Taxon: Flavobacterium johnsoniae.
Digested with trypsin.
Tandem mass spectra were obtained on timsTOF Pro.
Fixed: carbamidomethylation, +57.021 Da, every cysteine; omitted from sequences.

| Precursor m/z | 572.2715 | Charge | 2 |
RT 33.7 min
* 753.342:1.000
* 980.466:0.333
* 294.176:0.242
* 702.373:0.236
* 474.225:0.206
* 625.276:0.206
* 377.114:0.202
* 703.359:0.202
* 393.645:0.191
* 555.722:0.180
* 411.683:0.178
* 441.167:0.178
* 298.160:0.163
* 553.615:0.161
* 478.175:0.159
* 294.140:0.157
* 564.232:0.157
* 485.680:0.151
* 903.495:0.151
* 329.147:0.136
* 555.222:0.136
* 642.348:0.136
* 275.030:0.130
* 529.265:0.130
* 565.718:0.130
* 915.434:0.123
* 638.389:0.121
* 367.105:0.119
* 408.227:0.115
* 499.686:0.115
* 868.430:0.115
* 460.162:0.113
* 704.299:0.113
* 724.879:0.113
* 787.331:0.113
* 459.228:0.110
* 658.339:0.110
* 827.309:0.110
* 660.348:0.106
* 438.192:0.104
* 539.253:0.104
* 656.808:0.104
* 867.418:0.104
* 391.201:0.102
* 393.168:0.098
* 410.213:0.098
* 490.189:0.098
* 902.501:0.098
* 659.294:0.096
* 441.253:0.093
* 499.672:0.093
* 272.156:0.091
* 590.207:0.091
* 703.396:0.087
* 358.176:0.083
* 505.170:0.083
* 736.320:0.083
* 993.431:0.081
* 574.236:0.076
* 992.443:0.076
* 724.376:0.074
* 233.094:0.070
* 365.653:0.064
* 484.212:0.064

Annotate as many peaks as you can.
294.176 (y2); 625.276 (y5); 753.342 (y6); 980.466 (y8); 391.201 (b3); 736.320 (y6-NH3)

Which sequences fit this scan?
YNIQSEDFK, good

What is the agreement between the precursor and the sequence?
We calculate m/z 572.2695, so the error is +3.5 ppm.